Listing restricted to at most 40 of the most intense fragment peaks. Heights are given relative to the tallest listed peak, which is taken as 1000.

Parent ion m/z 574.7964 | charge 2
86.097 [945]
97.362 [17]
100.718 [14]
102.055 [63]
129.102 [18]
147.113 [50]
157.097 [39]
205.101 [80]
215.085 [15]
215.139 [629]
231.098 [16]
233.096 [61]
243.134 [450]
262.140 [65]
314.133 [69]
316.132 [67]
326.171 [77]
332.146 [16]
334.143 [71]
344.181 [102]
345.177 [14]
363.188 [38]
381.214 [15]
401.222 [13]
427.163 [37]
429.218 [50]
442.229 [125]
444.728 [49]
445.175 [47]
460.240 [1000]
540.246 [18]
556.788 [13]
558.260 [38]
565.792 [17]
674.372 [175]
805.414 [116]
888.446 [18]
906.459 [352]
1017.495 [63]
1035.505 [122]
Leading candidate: IETMTIPTDK
Match probability: 99%
Precursor mass error: -1.1 ppm
Explained intensity: 95%
Bond coverage: 8 of 9
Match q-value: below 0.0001
Species: Paracoccus denitrificans
Order not shown by the fragments: T5-I6
Fragment matches:
86.10 → imm(L/I)
102.06 → imm(E)
129.10 → y1-H2O
147.11 → y1
205.10 → TM-CO internal
215.09 → TM-H2O internal
215.14 → a2
231.10 → ET internal
233.10 → TM internal
243.13 → b2
262.14 → y2
314.13 → PTD internal
316.13 → TMT-H2O internal
326.17 → b3-H2O
334.14 → TMT internal
344.18 → b3
345.18 → y3-H2O
363.19 → y3
442.23 → y4-H2O
444.73 → y8-H2O++
460.24 → y4
558.26 → b5-H2O
565.79 → prec-H2O++
674.37 → y6
805.41 → y7
888.45 → y8-H2O
906.46 → y8
1017.50 → y9-H2O
1035.51 → y9

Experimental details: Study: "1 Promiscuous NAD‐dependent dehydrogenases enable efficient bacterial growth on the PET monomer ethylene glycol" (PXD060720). The material is from Paracoccus denitrificans SD1. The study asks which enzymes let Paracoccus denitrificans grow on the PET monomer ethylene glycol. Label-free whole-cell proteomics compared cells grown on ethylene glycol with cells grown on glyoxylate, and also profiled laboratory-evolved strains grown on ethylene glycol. Sample conditions: material: cells. The protein sample was treated with trypsin for digestion. Acquisition: HCD on Orbitrap Exploris 480.